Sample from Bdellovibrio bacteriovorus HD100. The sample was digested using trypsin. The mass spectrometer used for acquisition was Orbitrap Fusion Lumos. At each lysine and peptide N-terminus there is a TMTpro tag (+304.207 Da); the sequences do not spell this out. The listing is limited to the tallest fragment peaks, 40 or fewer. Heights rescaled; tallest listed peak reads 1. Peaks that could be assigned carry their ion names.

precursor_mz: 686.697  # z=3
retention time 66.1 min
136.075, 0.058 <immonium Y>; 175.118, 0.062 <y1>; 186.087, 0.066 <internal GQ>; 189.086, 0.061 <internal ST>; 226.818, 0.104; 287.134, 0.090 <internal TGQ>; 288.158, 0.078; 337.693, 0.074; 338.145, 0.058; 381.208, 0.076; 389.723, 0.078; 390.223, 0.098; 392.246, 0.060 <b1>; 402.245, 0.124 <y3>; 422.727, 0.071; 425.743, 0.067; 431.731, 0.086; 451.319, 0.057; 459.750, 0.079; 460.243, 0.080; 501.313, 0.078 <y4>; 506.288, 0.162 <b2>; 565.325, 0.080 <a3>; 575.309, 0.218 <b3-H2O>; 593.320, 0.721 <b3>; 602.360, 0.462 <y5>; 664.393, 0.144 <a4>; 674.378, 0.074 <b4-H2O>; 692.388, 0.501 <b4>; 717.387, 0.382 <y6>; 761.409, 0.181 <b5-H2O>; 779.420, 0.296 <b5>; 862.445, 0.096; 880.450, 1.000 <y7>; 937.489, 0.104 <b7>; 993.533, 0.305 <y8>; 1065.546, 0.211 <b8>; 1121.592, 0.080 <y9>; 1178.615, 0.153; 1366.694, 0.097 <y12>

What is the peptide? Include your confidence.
{"SNSVSTGQIYDTVLNR": "99%"}

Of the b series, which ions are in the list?
b1, b2, b3, b4, b5, b7 and b8.

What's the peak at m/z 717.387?
Ion: y6. m/z: 717.387. Corresponds to the last 6 residues (DTVLNR), charge 1+.